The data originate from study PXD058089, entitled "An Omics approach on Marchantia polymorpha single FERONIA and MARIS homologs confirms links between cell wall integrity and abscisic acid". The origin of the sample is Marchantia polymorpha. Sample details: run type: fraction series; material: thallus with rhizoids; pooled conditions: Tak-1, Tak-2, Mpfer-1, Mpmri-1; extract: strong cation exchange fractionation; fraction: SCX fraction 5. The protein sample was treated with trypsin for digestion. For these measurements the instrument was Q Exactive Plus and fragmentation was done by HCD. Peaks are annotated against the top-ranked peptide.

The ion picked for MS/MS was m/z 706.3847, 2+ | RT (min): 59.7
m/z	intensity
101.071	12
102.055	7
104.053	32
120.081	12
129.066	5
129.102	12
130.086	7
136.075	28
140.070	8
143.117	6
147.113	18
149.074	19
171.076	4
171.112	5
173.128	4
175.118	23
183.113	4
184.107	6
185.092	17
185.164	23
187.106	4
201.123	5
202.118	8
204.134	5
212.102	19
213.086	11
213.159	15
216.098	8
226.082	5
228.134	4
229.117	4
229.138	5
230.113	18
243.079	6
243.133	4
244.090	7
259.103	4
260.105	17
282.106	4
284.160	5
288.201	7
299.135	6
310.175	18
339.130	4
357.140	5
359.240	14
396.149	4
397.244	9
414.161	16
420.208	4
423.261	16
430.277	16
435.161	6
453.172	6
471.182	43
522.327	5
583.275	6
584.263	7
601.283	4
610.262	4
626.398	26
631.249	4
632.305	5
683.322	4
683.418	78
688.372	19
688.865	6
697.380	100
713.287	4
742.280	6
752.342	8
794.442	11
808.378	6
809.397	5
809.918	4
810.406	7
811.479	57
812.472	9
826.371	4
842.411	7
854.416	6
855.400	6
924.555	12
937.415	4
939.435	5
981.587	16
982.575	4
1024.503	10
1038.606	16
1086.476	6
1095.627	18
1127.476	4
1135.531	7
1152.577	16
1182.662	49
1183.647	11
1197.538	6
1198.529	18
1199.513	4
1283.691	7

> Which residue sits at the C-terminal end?
R, that is, arginine.

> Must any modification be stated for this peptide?
No, none.

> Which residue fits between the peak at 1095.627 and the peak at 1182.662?
The residue matching the gap of 87.035 is serine (S), residue mass 87.032.

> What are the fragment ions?
175.118 -> y1; 288.201 -> y2; 359.240 -> y3; 430.277 -> y4; 626.398 -> y6; 683.418 -> y7; 811.479 -> y8; 924.555 -> y9; 981.587 -> y10; 1038.606 -> y11; 1095.627 -> y12; 1182.662 -> y13; 1283.691 -> y14; 230.113 -> b2; 794.442 -> y8-NH3; 212.102 -> b2-H2O; 213.086 -> b2-NH3; 299.135 -> b3-H2O; 357.140 -> b4-NH3; 414.161 -> b5-NH3; 471.182 -> b6-NH3; 583.275 -> b7-H2O; 584.263 -> b7-NH3; 101.071 -> a1; 202.118 -> a2; 697.380 -> precursor-H2O 2+; 143.117 -> internal-GL-CO; 171.112 -> internal-GL; 228.134 -> internal-GGL; 259.103 -> internal-SGGG

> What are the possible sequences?
  QTSGGGLQGPVAALR	99%

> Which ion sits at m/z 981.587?
The annotation at m/z 981.587 is y10, which stands for the last 10 residues (GLQGPVAALR), charge 1+.

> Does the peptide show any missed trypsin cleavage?
No site was missed.

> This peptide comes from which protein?
NOT2/NOT3/NOT5 C-terminal domain-containing protein (Mp_1g21150, A0AAF6ASJ6), residues 329 to 343; it is shared, with other genes numbering 1.